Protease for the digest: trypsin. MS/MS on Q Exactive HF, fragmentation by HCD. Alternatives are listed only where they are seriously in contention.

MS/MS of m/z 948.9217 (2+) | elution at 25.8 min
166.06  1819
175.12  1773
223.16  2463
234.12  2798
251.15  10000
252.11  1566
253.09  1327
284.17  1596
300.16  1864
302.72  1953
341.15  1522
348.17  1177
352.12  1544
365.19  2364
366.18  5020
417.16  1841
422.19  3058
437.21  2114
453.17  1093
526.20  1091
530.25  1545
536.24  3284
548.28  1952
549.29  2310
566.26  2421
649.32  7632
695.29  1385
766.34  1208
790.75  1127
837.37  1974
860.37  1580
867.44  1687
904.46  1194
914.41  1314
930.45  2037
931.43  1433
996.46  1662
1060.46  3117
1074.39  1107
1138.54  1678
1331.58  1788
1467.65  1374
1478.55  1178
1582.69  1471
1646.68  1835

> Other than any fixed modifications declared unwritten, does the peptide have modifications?
Yes, it has oxidation on M12.

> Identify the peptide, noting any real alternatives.
- LHDAEEAASNYM[Oxidation]HGAHK (prob. 99%)

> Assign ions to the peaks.
- y(2) +HK, 284.17
- y(5) +HGA, 549.29
- y(9), 1060.46
- y(12) +EAA, 1331.58
- y(15) +DAE, 1646.68
- b(2) +LH, 251.15
- b(3) +D, 366.18
- b(4) +A, 437.21
- b(5) +E, 566.26
- b(6) +E, 695.29
- b(7) +A, 766.34
- b(8) +A, 837.37
- y(9)-CH4SO, 996.46
- y(11)-CH4SO, 1138.54
- y(15)-CH4SO, 1582.69
- b(3)-H2O, 348.17
- a(2), 223.16
- int(HDAE), 453.17

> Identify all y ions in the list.
y2, y5, y9, y12 and y15.

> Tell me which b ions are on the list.
b2, b3, b4, b5, b6, b7 and b8.